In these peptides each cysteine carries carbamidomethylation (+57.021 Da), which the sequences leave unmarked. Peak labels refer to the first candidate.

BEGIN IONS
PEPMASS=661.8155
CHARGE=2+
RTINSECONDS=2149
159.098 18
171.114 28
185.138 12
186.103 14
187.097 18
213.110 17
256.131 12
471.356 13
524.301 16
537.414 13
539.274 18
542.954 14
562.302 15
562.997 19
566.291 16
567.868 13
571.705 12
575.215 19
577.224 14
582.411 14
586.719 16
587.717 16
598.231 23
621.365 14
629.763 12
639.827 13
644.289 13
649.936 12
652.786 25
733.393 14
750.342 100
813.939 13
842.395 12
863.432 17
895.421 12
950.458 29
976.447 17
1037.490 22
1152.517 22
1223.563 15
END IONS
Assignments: b2 at 171.114 | y6 at 750.342 | y7 at 863.432 | y8 at 950.458 | y9 at 1037.490 | y10 at 1152.517 | y11 at 1223.563
Candidate peptides:
* VADSSLPEDSFR (confident, 99%)
Mods: none; Molecular formula: C56H87N15O22; Precursor error: +1.1 ppm; Explained intensity: 32%; Bonds covered: 6 of 11; Protein match: Peptidase M16 inactive domain-containing protein (TGME49_227948, S8G6E0); Position in protein: 1254-1265; Species: Toxoplasma gondii; Neutral mass: 1321.616 Da

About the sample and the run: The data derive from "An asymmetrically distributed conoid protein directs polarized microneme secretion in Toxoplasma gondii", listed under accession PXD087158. The sample derives from Toxoplasma gondii ME49. Recorded for this sample: extract: streptavidin enrichment of biotinylated proteins, in-gel tryptic digest. Proteins were digested with trypsin.